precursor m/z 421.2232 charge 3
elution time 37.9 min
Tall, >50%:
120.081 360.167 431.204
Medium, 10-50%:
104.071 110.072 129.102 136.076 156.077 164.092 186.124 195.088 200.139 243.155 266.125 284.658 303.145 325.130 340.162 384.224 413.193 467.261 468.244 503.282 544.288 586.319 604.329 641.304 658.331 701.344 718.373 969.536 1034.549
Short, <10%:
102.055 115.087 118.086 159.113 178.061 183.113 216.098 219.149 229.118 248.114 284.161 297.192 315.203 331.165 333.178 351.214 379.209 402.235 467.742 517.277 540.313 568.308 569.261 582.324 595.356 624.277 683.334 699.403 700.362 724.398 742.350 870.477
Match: KSVSTTNIAGHF
Est. probability: 99%
Mods: none; Chemical formula: C55H88N16O18; Calculated mass: 1260.6463 Da; Mass error: +1.2 ppm; Explained intensity: 57%; Bonds covered: 8 of 11; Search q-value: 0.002; Protein: Rho guanine nucleotide exchange factor 2 (ARHGEF2, Q92974); Residues: 148-159; Precursor neutral mass: 1260.648 Da; Order not shown by the fragments: K1-V3, H11-F12
What each peak is: y4 at 431.204, imm. F at 120.081, y3 at 360.167, imm. H at 110.072, b7 at 718.373, y2 at 303.145, internal-AGH at 266.125, internal-GH at 195.088, y5 at 544.288, b6-18 at 586.319, b5 at 503.282, y6 at 658.331, y6-17 at 641.304, b6 at 604.329, b4-18 at 384.224, b7-17 at 701.344, y4-18 at 413.193, b3 at 315.203, b4 at 402.235, b7-18 at 700.362, internal-IAGH at 379.209, y7-17 at 742.350, b3-18 at 297.192, internal-TN at 216.098

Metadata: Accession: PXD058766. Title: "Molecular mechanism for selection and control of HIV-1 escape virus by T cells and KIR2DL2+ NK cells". Species in the dataset: Homo sapiens and Human immunodeficiency virus 1. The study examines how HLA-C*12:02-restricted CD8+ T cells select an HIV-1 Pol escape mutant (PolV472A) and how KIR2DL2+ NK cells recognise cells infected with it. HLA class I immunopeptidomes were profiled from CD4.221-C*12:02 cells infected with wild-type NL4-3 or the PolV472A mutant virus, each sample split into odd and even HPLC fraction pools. The sample: strain: CD4.221-C*12:02; material: B lymphoblastoid cells; treatment: HIV-1 NL4-3 PolV472A infection; genotype: virus Pol V472A mutant; time: 3 days post infection; extract: HLA class I peptides (W6/32 immunoprecipitation); fraction: odd fraction pool. There was no protease digestion in this experiment. Data were collected on Q Exactive HF.